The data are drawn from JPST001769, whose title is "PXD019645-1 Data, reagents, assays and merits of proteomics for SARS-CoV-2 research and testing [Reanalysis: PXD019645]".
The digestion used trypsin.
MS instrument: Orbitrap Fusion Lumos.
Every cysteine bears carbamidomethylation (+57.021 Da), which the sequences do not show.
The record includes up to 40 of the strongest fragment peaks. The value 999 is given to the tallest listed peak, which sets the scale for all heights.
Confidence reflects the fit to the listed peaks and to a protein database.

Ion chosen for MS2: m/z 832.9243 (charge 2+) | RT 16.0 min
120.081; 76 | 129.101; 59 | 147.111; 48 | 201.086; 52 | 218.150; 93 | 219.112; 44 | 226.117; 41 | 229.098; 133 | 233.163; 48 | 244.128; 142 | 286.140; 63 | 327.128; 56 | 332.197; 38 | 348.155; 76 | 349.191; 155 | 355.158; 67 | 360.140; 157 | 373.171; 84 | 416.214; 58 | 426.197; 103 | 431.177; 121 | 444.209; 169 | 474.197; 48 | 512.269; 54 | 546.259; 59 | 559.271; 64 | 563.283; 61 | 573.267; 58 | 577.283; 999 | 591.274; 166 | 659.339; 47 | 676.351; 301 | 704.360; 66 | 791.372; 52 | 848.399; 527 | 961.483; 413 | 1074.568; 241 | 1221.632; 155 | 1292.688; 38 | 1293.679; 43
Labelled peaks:
m/z 147.11: y1+
m/z 218.15: y2+
m/z 349.19: y3+
m/z 577.28: y5+
m/z 676.35: y6+
m/z 791.37: y7+
m/z 848.40: y8+
m/z 961.48: y9+
m/z 1074.57: y10+
m/z 1221.63: y11+
m/z 244.13: b3+
m/z 373.17: b4+
m/z 444.21: b5+
m/z 591.27: b6+
m/z 704.36: b7+
m/z 129.10: y1-H2O+
m/z 226.12: b3-H2O+
m/z 355.16: b4-H2O+
m/z 426.20: b5-H2O+
m/z 573.27: b6-H2O+
m/z 416.21: a5+
m/z 563.28: a6+
m/z 201.09: internal EA
m/z 219.11: internal AF
m/z 286.14: internal GVE
m/z 332.20: internal AFI
m/z 348.16: internal EAF
m/z 360.14: internal PMM
m/z 431.18: internal PMMA
m/z 120.08: imm(F)
Proposed peptide: SGVEAFILGDVPMMAK
Assignment confidence: 99%
Calculated monoisotopic mass: 1663.8314 Da
Mass error: +1.6 ppm
Matched intensity: 89%
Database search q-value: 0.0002